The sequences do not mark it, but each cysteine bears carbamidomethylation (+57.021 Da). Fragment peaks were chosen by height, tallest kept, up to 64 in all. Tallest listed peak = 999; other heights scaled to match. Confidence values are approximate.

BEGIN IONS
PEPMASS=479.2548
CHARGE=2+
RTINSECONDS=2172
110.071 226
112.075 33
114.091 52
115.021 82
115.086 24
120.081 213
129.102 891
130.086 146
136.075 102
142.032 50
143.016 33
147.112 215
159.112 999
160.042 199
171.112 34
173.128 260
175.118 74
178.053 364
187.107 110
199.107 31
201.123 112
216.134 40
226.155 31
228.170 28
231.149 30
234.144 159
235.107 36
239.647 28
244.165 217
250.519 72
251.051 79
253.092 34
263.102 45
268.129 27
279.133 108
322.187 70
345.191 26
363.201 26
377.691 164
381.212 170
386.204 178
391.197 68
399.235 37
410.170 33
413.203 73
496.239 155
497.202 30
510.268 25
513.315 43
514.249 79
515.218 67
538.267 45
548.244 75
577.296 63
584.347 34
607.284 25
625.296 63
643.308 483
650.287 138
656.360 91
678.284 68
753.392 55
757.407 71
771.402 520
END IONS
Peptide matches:
1. SVKFDFSK (very high)
Modifications: none
Chemical formula: C45H68N10O13
Neutral mass: 956.495 Da
Interpreted peaks:
| m/z | ion |
|---|---|
| 159.112 | a2 |
| 129.102 | y1-H2O |
| 771.402 | y6 |
| 643.308 | y5 |
| 147.112 | y1 |
| 120.081 | imm(F) |
| 386.204 | y6²⁺ |
| 381.212 | y3 |
| 377.691 | y6-NH3²⁺ |
| 234.144 | y2 |
| 496.239 | y4 |
| 130.086 | y1-NH3 |
| 187.107 | b2 |
| 391.197 | internal KFD |
| 625.296 | y5-H2O |
| 577.296 | b5 |
| 753.392 | y6-H2O |
| 263.102 | internal FD |
| 538.267 | internal KFDF |
| 216.134 | y2-H2O |
| 235.107 | internal FS |
| 410.170 | internal FDF |
| 497.202 | internal FDFS |
| 228.170 | internal VK |
| 363.201 | y3-H2O |

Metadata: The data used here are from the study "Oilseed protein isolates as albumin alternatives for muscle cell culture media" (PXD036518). Conditions of this sample: organism: Brassica napus; material: rapeseed protein isolate; extract: alkaline extraction, acid precipitation, soluble at pH 7.2, ultrafiltration 3 kDa. The digesting enzyme was trypsin. These are HCD spectra acquired on Orbitrap Exploris 480.